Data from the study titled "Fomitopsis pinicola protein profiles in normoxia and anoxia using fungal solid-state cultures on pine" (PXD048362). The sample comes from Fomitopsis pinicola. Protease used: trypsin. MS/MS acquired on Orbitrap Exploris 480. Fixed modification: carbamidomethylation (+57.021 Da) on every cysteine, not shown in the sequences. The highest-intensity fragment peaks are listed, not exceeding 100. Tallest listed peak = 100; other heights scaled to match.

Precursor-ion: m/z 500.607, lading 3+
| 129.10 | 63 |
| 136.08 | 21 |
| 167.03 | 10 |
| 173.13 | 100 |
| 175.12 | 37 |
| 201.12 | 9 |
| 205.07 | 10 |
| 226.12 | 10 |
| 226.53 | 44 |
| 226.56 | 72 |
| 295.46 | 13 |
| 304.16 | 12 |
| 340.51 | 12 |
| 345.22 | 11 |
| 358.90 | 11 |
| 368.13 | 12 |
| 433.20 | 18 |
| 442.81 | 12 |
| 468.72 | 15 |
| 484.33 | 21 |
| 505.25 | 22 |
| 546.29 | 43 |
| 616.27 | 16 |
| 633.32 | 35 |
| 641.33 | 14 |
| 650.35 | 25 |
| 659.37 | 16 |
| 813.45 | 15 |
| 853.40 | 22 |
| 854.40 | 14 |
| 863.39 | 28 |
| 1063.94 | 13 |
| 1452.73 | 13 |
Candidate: TVKDKDGPILEER (firm, 99%)
Theoretical neutral mass: 1498.7991 Da
Cleavages seen: 7 of 12
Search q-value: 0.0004
Protein match: TPR-like protein (DAEQUDRAFT_432604, A0A165NGL0)
Location: 74-86
Order not fixed by the main ion series: T1-V2, K3-D6, G7-P8
What each peak is: y1 at 175.12 | y2 at 304.16 | y3 at 433.20 | y4 at 546.29 | y5 at 659.37 | y7 at 813.45 | y11²⁺ at 650.35 | b2 at 201.12 | a2 at 173.13
Probably co-isolated: M[Oxidation]GYQCAVR, charge 2, m/z 500.72; its peaks: b2 at 205.07 | y3 at 345.22 | b3 at 368.13 | y4 at 505.25 | y5 at 633.32 | y7 at 853.40